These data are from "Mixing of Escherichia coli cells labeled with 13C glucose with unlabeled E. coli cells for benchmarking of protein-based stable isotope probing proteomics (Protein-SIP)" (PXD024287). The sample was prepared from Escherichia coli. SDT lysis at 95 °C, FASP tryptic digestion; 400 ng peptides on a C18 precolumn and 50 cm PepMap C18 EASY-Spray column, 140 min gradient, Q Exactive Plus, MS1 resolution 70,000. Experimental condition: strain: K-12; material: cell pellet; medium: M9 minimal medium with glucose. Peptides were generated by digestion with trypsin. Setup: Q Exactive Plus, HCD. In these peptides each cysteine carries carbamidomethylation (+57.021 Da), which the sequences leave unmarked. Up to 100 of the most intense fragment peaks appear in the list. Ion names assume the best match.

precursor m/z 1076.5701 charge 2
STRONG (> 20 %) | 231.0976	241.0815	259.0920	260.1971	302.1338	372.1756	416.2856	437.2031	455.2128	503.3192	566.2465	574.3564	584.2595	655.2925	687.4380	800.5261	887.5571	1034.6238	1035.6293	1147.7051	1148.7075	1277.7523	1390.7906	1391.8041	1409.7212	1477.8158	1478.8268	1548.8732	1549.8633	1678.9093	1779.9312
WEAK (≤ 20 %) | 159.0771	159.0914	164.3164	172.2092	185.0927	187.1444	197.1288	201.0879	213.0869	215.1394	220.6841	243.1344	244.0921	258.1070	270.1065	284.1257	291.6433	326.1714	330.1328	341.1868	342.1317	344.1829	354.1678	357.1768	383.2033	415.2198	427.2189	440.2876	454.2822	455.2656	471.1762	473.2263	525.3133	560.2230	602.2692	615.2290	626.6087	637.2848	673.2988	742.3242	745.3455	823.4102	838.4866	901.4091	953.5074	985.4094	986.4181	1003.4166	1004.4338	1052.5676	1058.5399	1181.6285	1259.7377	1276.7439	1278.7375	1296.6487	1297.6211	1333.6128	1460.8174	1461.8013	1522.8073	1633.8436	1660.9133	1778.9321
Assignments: 341.1868 y3 +GHK; 454.2822 y4 +L; 525.3133 y5 +A; 838.4866 y8 +EAL; 953.5074 y9 +D; 1052.5676 y10 +V; 1181.6285 y11 +E; 1296.6487 y12 +D; 1409.7212 y13 +L; 1522.8073 y14 +L; 215.1394 b2 +LT; 1633.8436 y15-NH3; 197.1288 b2-H2O; 383.2033 b3-H2O; 1297.6211 b11-NH3; 187.1444 a2; 159.0914 imm W
ID: LTWTQLLDEVDEALALGHK
Match probability: 90%
PTMs: none
Formula: C97H154N24O31
Mass error: +2.1 ppm
Bonds covered: 11 of 18
Protein: 5-methyltetrahydropteroyltriglutamate--homocysteine methyltransferase (metE, Q8X8L5)
Location: 138-156
Species: Escherichia coli
Precursor neutral mass: 2151.126 Da
Order taken from the database: L1-T2, W3-Q5, E12-L14, G17-K19